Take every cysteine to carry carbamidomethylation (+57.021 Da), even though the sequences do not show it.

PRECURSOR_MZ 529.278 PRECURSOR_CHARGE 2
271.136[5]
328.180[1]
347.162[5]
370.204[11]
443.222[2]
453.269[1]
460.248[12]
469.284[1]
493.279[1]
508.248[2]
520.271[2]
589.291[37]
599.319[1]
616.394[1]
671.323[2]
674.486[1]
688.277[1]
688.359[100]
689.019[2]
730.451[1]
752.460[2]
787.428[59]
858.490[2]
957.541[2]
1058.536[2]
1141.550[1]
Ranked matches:
#1 [+43.0058]-GGLVVEIGDR (confidence 0.80)
Neutral mass: 1056.541 Da
What each peak is:
* 271.136 = b3
* 347.162 = y3
* 370.204 = b4
* 443.222 = y4-NH3
* 460.248 = y4
* 469.284 = b5
* 520.271 = precursor-H2O^2
* 589.291 = y5
* 671.323 = y6-NH3
* 688.359 = y6
* 787.428 = y7
* 957.541 = y9

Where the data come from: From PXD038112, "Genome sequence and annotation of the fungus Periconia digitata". Material from Periconia digitata was analysed. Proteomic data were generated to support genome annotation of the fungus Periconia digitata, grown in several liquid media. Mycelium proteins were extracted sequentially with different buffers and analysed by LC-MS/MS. Recorded for this sample: strain: Y3 (CNCM I-4278); material: mycelium. The proteins were cleaved with trypsin. The data come from timsTOF Pro.